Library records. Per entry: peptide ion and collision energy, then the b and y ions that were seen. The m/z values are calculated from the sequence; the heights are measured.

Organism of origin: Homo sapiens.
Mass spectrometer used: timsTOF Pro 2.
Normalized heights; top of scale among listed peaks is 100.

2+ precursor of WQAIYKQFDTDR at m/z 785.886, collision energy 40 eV
BEGIN PEAKS
909.442[100] [y7]
918.483[95] [b7]
386.182[91] [b3]
315.145[84] [b2]
1072.506[80] [y8]
391.194[74] [y3]
653.289[74] [y5]
662.330[72] [b5]
1256.627[65] [y10]
1185.590[58] [y9]
781.348[54] [y6]
499.266[50] [b4]
506.221[49] [y4]
1396.653[41] [b11]
290.146[35] [y2]
790.425[10] [b6]
1180.579[9] [b9]
END PEAKS

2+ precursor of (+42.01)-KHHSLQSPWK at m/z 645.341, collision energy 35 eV
BEGIN PEAKS
645.336[100] [y5]
517.277[64] [y4]
645.347[61] [b5]
1119.569[31] [y9]
957.490[27] [b8]
1143.569[21] [b9]
END PEAKS

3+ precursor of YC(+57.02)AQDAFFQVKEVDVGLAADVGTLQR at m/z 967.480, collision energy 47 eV
BEGIN PEAKS
930.500[100] [y9]
1289.169[82] [y24++]
1043.584[69] [y10]
788.426[68] [y7]
859.463[64] [y8]
885.491[63] [y17++]
574.331[62] [y5]
430.235[55] [y8++]
673.399[54] [y6]
793.869[51] [b13++]
638.224[45] [b5]
324.101[45] [b2]
1096.589[45] [y20++]
985.969[44] [b17++]
900.917[44] [b15++]
523.197[43] [b4]
851.383[42] [b14++]
744.335[40] [b12++]
1023.055[40] [y19++]
517.309[38] [y4]
1230.525[38] [b10]
1132.108[36] [y21++]
1114.520[35] [b20++]
1189.621[35] [y22++]
1199.674[34] [y12]
835.957[34] [y16++]
1100.606[32] [y11]
1369.184[32] [y25++]
395.138[32] [b3]
1413.770[30] [y14]
1021.488[30] [b18++]
416.262[29] [y3]
856.329[29] [b7]
929.427[27] [b16++]
1131.456[22] [b9]
1314.701[22] [y13]
709.261[18] [b6]
1003.398[10] [b8]
1253.651[10] [y23++]
949.521[5] [y18++]
END PEAKS

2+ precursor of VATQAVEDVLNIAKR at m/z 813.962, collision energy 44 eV
BEGIN PEAKS
570.325[100] [b6]
374.251[60] [y3]
1057.600[58] [y9]
1324.711[57] [b13]
913.463[56] [b9]
601.378[54] [y5]
400.219[51] [b4]
814.394[51] [b8]
471.256[50] [b5]
1227.706[50] [y11]
487.335[46] [y4]
1355.764[45] [y12]
714.462[43] [y6]
928.557[42] [y8]
1456.812[27] [y13]
1156.668[24] [y10]
813.531[18] [y7]
1026.547[17] [b10]
END PEAKS

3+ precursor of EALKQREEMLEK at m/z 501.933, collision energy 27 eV
BEGIN PEAKS
531.766[100] [y8++]
595.814[95] [y9++]
614.821[94] [b10++]
679.343[88] [b11++]
276.155[78] [y2]
520.280[78] [y4]
687.874[73] [y11++]
558.279[64] [b9++]
389.239[58] [y3]
649.323[55] [y5]
652.356[54] [y10++]
778.365[53] [y6]
1115.551[50] [b9]
1228.635[48] [b10]
1062.525[30] [y8]
END PEAKS

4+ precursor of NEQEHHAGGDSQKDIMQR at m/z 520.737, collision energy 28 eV
BEGIN PEAKS
721.844[100] [y13++]
662.329[81] [y5]
480.700[77] [b9++]
395.716[66] [y6++]
653.314[64] [y12++]
434.218[61] [y3]
918.483[59] [y7]
617.796[58] [y11++]
503.261[57] [y8++]
790.373[54] [y14++]
767.319[47] [b14++]
790.424[46] [y6]
1075.419[34] [b10]
547.302[30] [y4]
244.093[21] [b2]
END PEAKS

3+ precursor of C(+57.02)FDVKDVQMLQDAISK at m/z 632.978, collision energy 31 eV
BEGIN PEAKS
517.271[100] [y9++]
765.324[93] [b6]
562.249[89] [b9++]
661.352[77] [y6]
868.948[74] [y15++]
905.476[74] [y8]
795.414[72] [y14++]
423.133[71] [b3]
688.366[65] [y12++]
453.242[53] [y8++]
432.700[52] [b7++]
774.436[51] [y7]
308.106[50] [b2]
496.729[50] [b8++]
1132.603[47] [y10]
737.900[41] [y13++]
992.451[39] [b8]
1236.575[34] [b10]
533.293[34] [y5]
1123.491[27] [b9]
740.334[24] [b12++]
864.392[17] [b7]
END PEAKS

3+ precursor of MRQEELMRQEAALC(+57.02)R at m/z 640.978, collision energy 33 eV
BEGIN PEAKS
590.308[100] [y5]
624.321[70] [y10++]
701.832[57] [b11++]
793.893[45] [b13++]
817.393[45] [y13++]
688.842[44] [y11++]
545.250[44] [b4]
847.409[41] [y7]
666.313[26] [b10++]
787.377[25] [b6]
END PEAKS

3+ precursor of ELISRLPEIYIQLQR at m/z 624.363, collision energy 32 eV
BEGIN PEAKS
657.404[100] [y5]
544.320[74] [y4]
814.978[67] [y13++]
416.262[61] [y3]
758.436[56] [y12++]
303.178[53] [y2]
580.327[48] [y9++]
820.468[45] [y6]
933.552[45] [y7]
714.920[39] [y11++]
607.843[32] [b10++]
1051.615[31] [b9]
712.435[28] [b6]
1062.594[27] [y8]
809.488[25] [b7]
1214.678[19] [b10]
938.531[13] [b8]
END PEAKS

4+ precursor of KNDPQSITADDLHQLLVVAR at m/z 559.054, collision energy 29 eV
BEGIN PEAKS
725.904[100] [y13++]
442.727[90] [b8++]
675.380[83] [y12++]
825.962[82] [y15++]
444.293[76] [y4]
593.273[73] [b11++]
884.447[71] [b8]
345.224[70] [y3]
524.835[67] [y9++]
670.461[66] [y6]
783.400[65] [b7]
782.446[64] [y14++]
392.203[62] [b7++]
1163.690[58] [y10]
243.145[54] [b2]
582.348[50] [y10++]
468.293[48] [y8++]
639.862[48] [y11++]
583.283[46] [b5]
670.315[43] [b6]
358.172[42] [b3]
557.377[41] [y5]
1450.801[31] [y13]
455.225[27] [b4]
1048.663[24] [y9]
895.458[17] [b16++]
798.520[17] [y7]
478.246[13] [b9++]
935.578[6] [y8]
END PEAKS

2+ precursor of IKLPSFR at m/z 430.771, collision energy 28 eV
BEGIN PEAKS
506.272[100] [y4]
619.356[55] [y5]
355.270[44] [b3]
747.451[33] [y6]
409.219[15] [y3]
END PEAKS

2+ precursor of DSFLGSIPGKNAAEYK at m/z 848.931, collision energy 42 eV
BEGIN PEAKS
310.176[100] [y2]
520.240[93] [b5]
695.336[85] [y6]
977.505[79] [y9]
1090.589[71] [y10]
350.135[65] [b3]
463.219[57] [b4]
720.356[56] [b7]
1177.621[56] [y11]
607.272[50] [b6]
1387.685[45] [b14]
880.452[43] [y8]
1234.643[41] [y12]
1347.727[36] [y13]
1258.643[29] [b13]
END PEAKS